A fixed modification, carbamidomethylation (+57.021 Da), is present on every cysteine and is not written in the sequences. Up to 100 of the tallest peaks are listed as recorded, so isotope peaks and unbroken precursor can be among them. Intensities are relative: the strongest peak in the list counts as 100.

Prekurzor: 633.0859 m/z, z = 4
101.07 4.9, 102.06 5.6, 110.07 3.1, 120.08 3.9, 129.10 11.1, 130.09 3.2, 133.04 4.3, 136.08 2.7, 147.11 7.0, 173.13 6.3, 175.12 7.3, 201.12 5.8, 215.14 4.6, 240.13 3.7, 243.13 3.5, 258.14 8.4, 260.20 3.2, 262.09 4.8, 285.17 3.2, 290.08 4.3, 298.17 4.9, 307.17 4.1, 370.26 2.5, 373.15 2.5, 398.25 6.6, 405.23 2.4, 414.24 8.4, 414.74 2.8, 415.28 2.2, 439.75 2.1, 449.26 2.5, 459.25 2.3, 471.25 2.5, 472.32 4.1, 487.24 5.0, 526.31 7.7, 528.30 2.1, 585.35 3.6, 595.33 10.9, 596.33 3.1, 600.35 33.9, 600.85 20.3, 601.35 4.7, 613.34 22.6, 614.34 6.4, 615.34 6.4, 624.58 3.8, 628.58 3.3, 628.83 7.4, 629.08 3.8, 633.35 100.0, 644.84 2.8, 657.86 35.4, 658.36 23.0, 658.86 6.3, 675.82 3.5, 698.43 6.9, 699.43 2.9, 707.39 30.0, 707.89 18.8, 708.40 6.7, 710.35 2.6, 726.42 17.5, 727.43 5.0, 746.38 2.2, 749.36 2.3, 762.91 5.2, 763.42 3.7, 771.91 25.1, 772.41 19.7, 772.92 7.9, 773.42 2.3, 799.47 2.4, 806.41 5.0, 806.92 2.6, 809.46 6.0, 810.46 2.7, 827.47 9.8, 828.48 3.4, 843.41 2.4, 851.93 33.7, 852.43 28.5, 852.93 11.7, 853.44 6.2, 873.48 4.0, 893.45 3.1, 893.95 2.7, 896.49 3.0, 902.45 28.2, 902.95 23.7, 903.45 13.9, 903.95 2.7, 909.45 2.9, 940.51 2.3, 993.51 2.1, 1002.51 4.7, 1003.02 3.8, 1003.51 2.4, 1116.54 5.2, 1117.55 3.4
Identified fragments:
y12(2+): 657.86
y11(2+): 600.35
y15(2+): 851.93
y13(2+): 707.39
y15(2+) iso1: 852.43
y16(2+): 902.45
y14(2+): 771.91
y16(2+) iso1: 902.95
y12(2+) iso1: 658.36
b5: 613.34
y11(2+) iso1: 600.85
y14(2+) iso1: 772.41
y13(2+) iso1: 707.89
b6: 726.42
y16(2+) iso2: 903.45
y15(2+) iso2: 852.93
b5-H2O: 595.33
b7: 827.47
b7(2+): 414.24
y14(2+) iso2: 772.92
b4: 526.31
parent-NH3(4+): 628.83
y1: 175.12
a6: 698.43
y13(2+) iso2: 708.40
b3: 398.25
b5 iso1: 614.34
y12(2+) iso2: 658.86
SL-CO internal: 173.13
b7-H2O: 809.46
SL internal: 201.12
Imm-E: 102.06
b9: 1116.54
y14-H2O(2+): 762.91
b6 iso1: 727.43
Imm-Q: 101.07
b5-H2O(2+): 298.17
TC internal: 262.09
y11(2+) iso2: 601.35
y18(2+): 1002.51
LT internal: 215.14
CE internal: 290.08
Imm-C(cam): 133.04
b5(2+): 307.17
y4: 472.32
y8: 873.48
parent-NH3(4+) iso1: 629.08
y18(2+) iso1: 1003.02
y14-H2O(2+) iso1: 763.42
b7 iso1: 828.48
b9 iso1: 1117.55
parent-H2O(4+): 628.58
b2: 285.17
b5-H2O iso1: 596.33
y16-H2O(2+): 893.45
a6 iso1: 699.43
b7(2+) iso1: 414.74
b7-H2O iso1: 810.46
y16(2+) iso3: 903.95
y16-H2O(2+) iso1: 893.95
b19(3+): 710.35
a3: 370.26
a7: 799.47
b7-H2O(2+): 405.23
y18(2+) iso2: 1003.51
y15-NH3(2+): 843.41
y14(2+) iso3: 773.42
y18-H2O(2+): 993.51
Suggested sequence: RQIQSLTCEVDGLRGTNEALLR [99%]
Modifications: only the fixed ones; Formula: C104H181N35O36S; Error: +0.6 ppm; Explained intensity: 74%; Bond coverage: 14 of 21; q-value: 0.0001; Observed mass: 2528.314 Da; Order taken from the database: R1-Q2, G12-R14, G15-E18

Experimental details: The sample under study is from Homo sapiens. Experimental condition: material: right atrium biopsy; clinical group: mitral valve regurgitation; fraction: 8. Digestion: trypsin. Acquisition: HCD on Q Exactive.